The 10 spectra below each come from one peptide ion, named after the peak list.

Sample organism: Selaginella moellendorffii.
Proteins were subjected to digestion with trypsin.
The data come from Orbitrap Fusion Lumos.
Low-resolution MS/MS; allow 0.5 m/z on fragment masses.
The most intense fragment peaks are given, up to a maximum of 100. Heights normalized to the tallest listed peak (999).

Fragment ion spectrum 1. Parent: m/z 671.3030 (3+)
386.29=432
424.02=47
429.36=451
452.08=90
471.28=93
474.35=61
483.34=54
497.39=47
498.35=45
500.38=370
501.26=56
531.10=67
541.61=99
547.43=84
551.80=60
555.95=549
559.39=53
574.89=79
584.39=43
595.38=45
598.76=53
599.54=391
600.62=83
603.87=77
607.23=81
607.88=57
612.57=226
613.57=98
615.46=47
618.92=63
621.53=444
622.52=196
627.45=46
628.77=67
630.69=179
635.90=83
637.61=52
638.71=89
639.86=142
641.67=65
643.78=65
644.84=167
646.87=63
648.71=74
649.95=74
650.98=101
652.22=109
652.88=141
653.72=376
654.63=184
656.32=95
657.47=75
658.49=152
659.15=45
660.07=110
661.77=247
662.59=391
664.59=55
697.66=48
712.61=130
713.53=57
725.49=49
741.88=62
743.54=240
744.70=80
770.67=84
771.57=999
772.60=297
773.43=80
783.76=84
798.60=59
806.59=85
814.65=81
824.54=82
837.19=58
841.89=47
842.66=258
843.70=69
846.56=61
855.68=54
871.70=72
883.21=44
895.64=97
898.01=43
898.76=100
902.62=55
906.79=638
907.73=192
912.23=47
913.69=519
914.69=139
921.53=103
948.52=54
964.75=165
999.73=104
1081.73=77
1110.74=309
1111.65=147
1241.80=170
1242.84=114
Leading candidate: SIAEEAHENEMPAEPETK
Match confidence: strong, 90%
Precursor error: +1.5 ppm; Protein: Uncharacterized protein (SELMODRAFT_443333, D8S0I6); Precursor neutral mass: 2010.887 Da
Marked peaks:
452.08	y8(2+)
474.35	y4
555.95	b10(2+)
612.57	b11-18(2+)
621.53	b11(2+)
771.57	y7
772.60	y7 isotope
806.59	y14(2+)
883.21	b16(2+)
902.62	y8
906.79	y16(2+)
1110.74	b10
1111.65	b10 isotope
1241.80	b11
1242.84	b11 isotope

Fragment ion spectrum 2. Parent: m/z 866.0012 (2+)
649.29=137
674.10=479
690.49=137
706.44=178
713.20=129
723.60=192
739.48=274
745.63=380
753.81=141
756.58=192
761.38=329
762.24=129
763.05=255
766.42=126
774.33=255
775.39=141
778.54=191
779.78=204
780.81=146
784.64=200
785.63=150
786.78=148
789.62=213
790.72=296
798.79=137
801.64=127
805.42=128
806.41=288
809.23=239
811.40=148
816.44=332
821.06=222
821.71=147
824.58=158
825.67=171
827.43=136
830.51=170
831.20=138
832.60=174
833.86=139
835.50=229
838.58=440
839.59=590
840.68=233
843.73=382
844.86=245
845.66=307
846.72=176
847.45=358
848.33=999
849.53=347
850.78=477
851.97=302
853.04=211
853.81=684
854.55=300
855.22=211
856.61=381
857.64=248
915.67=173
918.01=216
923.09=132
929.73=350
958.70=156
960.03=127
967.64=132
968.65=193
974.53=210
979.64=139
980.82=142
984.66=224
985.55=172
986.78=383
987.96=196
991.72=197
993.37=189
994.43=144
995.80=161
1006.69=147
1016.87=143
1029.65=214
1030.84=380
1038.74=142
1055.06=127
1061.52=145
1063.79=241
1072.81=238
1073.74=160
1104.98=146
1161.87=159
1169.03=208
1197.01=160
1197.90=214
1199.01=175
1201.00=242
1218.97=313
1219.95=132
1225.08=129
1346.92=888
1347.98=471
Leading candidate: GTQLLSTDVASATILLK
Match confidence: strong, 90%
Precursor error: +3.0 ppm; Precursor neutral mass: 1729.988 Da
Marked peaks:
745.63	y7
816.44	b8 or y8
915.67	b9 or y9
968.65	b10-18
986.78	b10
987.96	b10 isotope
1030.84	y10
1218.97	y12
1219.95	y12 isotope

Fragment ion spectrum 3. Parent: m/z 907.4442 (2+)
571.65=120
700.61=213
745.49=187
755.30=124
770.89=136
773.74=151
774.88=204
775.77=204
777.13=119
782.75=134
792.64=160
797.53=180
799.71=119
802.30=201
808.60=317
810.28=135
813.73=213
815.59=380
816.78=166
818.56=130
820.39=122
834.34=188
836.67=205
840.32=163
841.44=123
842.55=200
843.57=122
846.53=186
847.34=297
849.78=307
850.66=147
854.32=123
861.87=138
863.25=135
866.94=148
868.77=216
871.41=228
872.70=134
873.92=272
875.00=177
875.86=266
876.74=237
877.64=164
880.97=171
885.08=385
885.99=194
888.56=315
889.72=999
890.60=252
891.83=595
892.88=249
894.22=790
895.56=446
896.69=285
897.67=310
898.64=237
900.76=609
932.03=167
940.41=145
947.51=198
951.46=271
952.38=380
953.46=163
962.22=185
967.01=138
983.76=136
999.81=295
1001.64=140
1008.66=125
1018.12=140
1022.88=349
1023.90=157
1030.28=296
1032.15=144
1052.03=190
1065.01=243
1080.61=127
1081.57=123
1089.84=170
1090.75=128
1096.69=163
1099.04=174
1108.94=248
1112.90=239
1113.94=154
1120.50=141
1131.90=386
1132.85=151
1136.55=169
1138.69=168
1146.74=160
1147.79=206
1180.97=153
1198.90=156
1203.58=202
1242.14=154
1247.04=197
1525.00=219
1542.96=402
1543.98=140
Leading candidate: DGDGVEELVSIEDAIPR
Match confidence: very strong, 99%
Precursor error: -0.2 ppm; Precursor neutral mass: 1812.874 Da
Marked peaks:
571.65	y5
700.61	y6
797.53	b8-18
813.73	y7
815.59	b8
816.78	b8 isotope
900.76	y8
999.81	y9
1001.64	b10
1096.69	b11-18
1112.90	y10
1113.94	y10 isotope
1525.00	b15-18
1542.96	b15
1543.98	b15 isotope

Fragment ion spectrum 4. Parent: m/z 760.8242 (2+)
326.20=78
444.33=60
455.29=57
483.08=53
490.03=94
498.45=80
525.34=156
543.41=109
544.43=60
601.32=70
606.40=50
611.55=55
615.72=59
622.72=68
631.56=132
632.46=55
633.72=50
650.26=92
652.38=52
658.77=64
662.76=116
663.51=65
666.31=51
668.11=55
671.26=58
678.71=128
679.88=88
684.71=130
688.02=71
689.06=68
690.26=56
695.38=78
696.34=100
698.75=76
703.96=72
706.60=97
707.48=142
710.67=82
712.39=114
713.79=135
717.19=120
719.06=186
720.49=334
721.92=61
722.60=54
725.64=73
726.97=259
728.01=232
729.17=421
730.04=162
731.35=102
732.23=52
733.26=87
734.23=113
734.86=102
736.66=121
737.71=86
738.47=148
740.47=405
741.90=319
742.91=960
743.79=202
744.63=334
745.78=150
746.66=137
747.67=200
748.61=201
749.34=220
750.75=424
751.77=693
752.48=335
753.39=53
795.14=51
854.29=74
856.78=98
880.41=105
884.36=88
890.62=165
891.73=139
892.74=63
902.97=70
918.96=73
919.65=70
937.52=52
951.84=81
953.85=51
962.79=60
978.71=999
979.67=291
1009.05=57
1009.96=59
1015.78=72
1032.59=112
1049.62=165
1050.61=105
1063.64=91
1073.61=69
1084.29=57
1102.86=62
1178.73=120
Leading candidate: QDVEAPGEEM[Oxidation]PM[Oxidation]R
Match confidence: strong, 90%
Precursor error: +3.6 ppm; Precursor neutral mass: 1519.634 Da
Marked peaks:
326.20	b3-17
444.33	a4
455.29	b4-17
525.34	b5-18 or y9(2+)
543.41	b5
695.38	y5
751.77	parent-18(2+)
937.52	b9-18
978.71	y8
979.67	y8 isotope
1049.62	y9
1050.61	y9 isotope

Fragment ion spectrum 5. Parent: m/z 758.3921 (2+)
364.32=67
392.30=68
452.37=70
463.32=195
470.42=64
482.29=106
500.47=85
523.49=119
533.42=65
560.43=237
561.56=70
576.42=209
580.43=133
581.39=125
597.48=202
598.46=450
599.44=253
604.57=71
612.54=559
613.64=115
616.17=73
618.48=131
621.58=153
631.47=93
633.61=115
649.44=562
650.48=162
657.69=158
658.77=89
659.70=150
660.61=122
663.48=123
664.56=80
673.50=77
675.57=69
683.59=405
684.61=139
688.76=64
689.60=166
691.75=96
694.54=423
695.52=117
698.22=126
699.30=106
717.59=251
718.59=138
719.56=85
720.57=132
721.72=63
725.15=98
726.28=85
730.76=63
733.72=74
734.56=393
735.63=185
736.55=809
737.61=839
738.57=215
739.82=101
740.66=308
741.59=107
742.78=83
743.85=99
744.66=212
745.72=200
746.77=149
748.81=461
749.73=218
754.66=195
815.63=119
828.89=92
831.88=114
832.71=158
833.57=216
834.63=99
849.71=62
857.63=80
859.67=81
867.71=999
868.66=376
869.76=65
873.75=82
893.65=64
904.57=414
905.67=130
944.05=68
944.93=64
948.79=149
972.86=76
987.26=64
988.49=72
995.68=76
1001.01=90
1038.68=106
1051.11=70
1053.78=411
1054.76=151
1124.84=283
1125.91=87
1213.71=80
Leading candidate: VYEAWLPPWAAGR
Match confidence: very strong, 99%
Precursor error: +1.7 ppm; Precursor neutral mass: 1514.770 Da
Marked peaks:
364.32	a3
392.30	b3
463.32	b4
560.43	y5
561.56	y5 isotope
621.58	a5
631.47	b5-18
649.44	b5
650.48	b5 isotope
754.66	y7
849.71	y8-18
859.67	b7
867.71	y8
868.66	y8 isotope
1053.78	y9
1054.76	y9 isotope
1124.84	y10 or b9-18
1213.71	b10

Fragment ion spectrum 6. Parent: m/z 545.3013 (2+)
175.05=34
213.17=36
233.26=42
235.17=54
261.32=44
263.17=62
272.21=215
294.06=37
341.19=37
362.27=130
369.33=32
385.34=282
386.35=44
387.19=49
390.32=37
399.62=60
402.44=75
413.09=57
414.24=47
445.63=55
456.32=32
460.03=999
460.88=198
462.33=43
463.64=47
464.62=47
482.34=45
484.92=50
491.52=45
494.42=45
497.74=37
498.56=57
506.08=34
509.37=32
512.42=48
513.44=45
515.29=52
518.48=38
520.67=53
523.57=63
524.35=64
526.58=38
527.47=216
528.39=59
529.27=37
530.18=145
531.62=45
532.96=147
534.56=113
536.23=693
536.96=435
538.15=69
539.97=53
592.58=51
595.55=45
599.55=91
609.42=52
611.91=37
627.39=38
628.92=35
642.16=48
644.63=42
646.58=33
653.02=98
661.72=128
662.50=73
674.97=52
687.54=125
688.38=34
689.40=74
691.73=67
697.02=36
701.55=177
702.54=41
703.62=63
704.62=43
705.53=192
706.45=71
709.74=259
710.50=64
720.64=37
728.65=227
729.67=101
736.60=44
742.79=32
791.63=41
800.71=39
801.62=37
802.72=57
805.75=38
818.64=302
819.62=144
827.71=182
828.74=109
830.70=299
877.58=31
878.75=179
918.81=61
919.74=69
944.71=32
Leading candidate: DFVETLLPR
Match confidence: very strong, 99%
Precursor error: +1.3 ppm; Protein: Large ribosomal subunit protein mL43 (SELMODRAFT_85537, D8R5Y8); Precursor neutral mass: 1088.588 Da
Marked peaks:
263.17	b2
272.21	y2
362.27	b3
385.34	y3
386.35	y3 isotope
491.52	b4
498.56	y4
536.23	parent-18(2+)
599.55	y5
687.54	b6-18
688.38	b6-18 isotope
705.53	b6
706.45	b6 isotope
728.65	y6
729.67	y6 isotope
818.64	b7
819.62	b7 isotope
827.71	y7
828.74	y7 isotope

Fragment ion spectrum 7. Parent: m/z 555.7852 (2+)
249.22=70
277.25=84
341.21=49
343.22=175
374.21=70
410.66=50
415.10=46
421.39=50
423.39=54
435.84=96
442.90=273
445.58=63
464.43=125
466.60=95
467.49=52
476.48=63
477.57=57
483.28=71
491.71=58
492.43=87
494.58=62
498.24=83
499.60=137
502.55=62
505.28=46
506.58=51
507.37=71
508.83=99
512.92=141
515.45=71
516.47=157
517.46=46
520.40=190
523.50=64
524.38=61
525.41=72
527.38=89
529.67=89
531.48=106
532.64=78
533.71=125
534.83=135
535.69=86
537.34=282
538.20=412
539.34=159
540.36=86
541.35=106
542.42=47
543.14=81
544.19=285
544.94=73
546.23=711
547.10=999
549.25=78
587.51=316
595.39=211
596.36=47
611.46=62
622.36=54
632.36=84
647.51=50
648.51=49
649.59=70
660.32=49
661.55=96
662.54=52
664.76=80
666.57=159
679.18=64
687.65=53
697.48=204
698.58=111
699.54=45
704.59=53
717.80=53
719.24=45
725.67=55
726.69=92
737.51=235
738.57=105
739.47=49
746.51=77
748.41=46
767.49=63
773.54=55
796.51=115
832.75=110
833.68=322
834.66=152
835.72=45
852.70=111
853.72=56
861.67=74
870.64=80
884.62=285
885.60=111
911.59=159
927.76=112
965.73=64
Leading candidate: ILM[Oxidation]AAGDTFR
Match confidence: very strong, 99%
Precursor error: +1.7 ppm; Protein: SRP54-type proteins GTP-binding domain-containing protein (SELMODRAFT_77470, D8QS00); Precursor neutral mass: 1109.556 Da
Marked peaks:
374.21	b3
423.39	y3
442.90	y8(2+)
499.60	y9(2+)
516.47	b5
517.46	b5 isotope
520.40	y4-18
538.20	y4
539.34	y4 isotope
547.10	parent-18(2+)
595.39	y5
596.36	y5 isotope
666.57	y6
737.51	y7
738.57	y7 isotope
884.62	y8
885.60	y8 isotope

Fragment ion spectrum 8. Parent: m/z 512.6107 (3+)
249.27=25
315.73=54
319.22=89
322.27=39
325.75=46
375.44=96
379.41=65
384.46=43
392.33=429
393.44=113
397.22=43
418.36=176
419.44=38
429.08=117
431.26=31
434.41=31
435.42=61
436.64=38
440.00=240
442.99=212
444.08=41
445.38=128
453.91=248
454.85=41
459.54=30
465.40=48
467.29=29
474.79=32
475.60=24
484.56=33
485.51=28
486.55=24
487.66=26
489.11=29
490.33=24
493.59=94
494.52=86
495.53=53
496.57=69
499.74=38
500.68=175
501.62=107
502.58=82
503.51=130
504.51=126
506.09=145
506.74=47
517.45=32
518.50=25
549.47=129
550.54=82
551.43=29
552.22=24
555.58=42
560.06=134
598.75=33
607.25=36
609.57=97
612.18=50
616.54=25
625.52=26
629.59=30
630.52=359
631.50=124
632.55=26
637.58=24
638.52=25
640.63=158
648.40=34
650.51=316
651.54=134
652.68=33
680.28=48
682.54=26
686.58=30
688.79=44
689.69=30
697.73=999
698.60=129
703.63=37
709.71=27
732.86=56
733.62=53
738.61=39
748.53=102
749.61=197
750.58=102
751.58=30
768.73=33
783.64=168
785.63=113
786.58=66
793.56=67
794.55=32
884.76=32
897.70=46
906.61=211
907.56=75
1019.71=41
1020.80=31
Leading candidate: AANGIHNDIIVVGDK
Match confidence: very strong, 99%
Precursor error: -0.1 ppm; Precursor neutral mass: 1534.810 Da
Marked peaks:
319.22	y3
418.36	y4
419.44	y4 isotope
453.91	b9(2+)
517.45	y5
560.06	b11(2+)
609.57	b12(2+)
630.52	y6
631.50	y6 isotope
640.63	y12(2+)
697.73	y13(2+)
793.56	b8
794.55	b8 isotope
906.61	b9
907.56	b9 isotope
1019.71	b10
1020.80	b10 isotope

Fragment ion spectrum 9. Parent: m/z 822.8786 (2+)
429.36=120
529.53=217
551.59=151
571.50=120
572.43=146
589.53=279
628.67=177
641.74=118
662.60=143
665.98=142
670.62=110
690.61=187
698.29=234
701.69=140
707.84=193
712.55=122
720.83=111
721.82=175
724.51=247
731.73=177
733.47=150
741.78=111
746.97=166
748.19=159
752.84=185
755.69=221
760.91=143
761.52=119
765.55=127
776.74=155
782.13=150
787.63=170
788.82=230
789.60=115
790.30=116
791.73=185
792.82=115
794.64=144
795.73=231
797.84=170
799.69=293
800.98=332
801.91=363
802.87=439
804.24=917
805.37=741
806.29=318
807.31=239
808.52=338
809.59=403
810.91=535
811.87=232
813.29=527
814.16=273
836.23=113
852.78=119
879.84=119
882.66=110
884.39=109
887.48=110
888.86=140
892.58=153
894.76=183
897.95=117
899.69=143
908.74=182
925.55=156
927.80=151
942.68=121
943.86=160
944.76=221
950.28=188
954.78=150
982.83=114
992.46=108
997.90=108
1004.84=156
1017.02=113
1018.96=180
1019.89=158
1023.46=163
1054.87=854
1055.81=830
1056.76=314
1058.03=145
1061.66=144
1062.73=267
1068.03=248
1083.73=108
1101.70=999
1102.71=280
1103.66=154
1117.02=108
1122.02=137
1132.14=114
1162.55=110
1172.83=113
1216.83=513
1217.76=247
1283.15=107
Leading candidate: DDVVDPFSEVTM[Oxidation]FK
Match confidence: strong, 90%
Precursor error: +2.3 ppm; Precursor neutral mass: 1643.743 Da
Marked peaks:
429.36	b4 or y7(2+)
1101.70	y9
1102.71	y9 isotope
1216.83	y10
1217.76	y10 isotope

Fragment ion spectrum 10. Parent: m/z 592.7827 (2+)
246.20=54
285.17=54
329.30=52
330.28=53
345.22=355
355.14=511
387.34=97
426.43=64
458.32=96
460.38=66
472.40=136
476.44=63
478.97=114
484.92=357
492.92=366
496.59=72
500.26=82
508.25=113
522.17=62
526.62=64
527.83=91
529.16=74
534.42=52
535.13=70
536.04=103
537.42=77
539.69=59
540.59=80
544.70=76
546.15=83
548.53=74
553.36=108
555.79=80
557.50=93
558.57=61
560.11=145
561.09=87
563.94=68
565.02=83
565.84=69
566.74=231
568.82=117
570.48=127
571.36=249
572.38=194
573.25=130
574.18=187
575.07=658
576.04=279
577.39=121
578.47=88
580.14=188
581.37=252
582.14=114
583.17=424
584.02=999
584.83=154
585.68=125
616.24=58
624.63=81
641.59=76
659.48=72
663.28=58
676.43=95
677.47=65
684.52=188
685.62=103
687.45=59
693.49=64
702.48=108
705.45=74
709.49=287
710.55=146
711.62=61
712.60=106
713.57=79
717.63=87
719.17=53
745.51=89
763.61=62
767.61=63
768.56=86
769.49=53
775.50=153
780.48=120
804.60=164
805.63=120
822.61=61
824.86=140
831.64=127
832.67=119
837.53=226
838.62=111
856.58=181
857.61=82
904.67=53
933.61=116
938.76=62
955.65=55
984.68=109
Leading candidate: EAFGANSYPTK
Match confidence: very strong, 99%
Precursor error: -0.1 ppm; Precursor neutral mass: 1183.551 Da
Marked peaks:
330.28	b3-18
345.22	y3
355.14	y6(2+)
387.34	b4-18
458.32	b5-18
476.44	b5
492.92	y9(2+)
508.25	y4
584.02	parent-18(2+)
659.48	b7-18
709.49	y6
710.55	y6 isotope
780.48	y7
837.53	y8
838.62	y8 isotope
984.68	y9